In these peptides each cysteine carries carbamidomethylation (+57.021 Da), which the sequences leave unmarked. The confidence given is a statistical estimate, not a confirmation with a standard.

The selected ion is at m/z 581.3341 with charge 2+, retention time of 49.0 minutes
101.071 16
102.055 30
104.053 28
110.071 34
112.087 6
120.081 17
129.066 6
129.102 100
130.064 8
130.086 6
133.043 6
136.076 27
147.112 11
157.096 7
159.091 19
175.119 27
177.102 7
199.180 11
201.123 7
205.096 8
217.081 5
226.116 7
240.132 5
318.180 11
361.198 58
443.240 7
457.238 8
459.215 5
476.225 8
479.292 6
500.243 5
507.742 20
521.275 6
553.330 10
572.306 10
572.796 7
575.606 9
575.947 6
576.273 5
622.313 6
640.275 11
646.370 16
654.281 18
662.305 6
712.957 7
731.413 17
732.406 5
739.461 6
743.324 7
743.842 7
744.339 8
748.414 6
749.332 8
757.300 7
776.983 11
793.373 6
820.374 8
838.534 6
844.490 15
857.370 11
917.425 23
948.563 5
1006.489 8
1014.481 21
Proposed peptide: GFILGKDAVNK
Conf.: fairly high
Precursor mass error: -1.5 ppm
Matched intensity: 24%
Bonds covered: 4 of 10
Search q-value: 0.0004
Observed mass: 1160.654 Da
Order not shown by the fragments: G1-F2, L4-D7, A8-N10
Peak annotations: 120.081 is Imm-F; 129.102 is y1-H2O+; 130.086 is y1-NH3+; 147.112 is y1+; 177.102 is a2+; 205.096 is b2+; 318.180 is b3+; 479.292 is y9++; 731.413 is b7+; 844.490 is y8+
Probable co-eluting peptide: MKKEQYSCDHPPASWDWR, charge 4, m/z 581.01; its peaks: 175.119 is y1+; 361.198 is y2+; 476.225 is y3+; 662.305 is y4+; 749.332 is y5+; 820.374 is y6+; 917.425 is y7+; 1014.481 is y8+

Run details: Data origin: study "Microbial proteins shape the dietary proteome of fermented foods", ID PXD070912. Conditions of this sample: material: tempeh; extract: SDS lysate, S-Trap tryptic peptides. Digested with trypsin. Which instrument and fragmentation? Orbitrap Exploris 480 and HCD.